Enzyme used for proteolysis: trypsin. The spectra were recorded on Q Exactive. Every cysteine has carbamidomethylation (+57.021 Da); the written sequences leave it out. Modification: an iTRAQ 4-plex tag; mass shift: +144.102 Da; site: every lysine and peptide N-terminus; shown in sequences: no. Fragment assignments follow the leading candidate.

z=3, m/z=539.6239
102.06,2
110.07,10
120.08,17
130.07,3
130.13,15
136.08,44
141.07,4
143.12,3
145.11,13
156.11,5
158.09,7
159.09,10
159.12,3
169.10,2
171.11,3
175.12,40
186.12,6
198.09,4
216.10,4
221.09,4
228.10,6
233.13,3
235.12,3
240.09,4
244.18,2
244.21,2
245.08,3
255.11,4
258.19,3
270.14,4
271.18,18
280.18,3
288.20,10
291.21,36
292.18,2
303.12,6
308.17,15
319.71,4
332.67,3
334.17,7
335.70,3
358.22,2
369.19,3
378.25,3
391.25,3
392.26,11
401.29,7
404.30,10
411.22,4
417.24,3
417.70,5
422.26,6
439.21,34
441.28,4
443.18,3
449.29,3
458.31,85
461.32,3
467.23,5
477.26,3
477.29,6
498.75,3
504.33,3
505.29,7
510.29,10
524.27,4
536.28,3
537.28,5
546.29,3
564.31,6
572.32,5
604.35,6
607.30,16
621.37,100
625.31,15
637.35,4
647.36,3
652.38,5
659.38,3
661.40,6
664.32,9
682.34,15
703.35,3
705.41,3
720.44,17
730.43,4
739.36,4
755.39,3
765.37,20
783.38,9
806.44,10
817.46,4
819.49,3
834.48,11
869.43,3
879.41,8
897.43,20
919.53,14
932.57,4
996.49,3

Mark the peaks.
- imm Y, 136.08
- int. GI-CO, 143.12
- whole tag, 145.11
- y1-NH3, 158.09
- int. GI, 171.11
- y1, 175.12
- int. TN-H2O, 198.09
- int. TN, 216.10
- int. YG, 221.09
- y2-NH3, 271.18
- a1, 280.18
- y2, 288.20
- b1, 308.17
- int. YGI, 334.17
- y3, 401.29
- a2, 411.22
- b2, 439.21
- y4-NH3, 441.28
- y4, 458.31
- a3, 510.29
- y5-NH3, 604.35
- b4-H2O, 607.30
- y5, 621.37
- b4, 625.31
- b5-H2O, 664.32
- b5, 682.34
- y6, 720.44
- a6, 755.39
- b6-H2O, 765.37
- b6, 783.38
- y7-NH3, 817.46
- y7, 834.48
- a7, 869.43
- b7-H2O, 879.41
- b7, 897.43
- b8, 996.49

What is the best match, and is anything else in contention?
#1 YMVSGTNVYGILR (very high, 99%)

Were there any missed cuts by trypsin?
No site was missed.

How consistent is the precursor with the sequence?
The error is -0.9 ppm relative to the theoretical m/z of 539.6244.

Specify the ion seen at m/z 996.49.
m/z 996.49 represents b8, namely the first 8 residues (YMVSGTNV), charge 1+.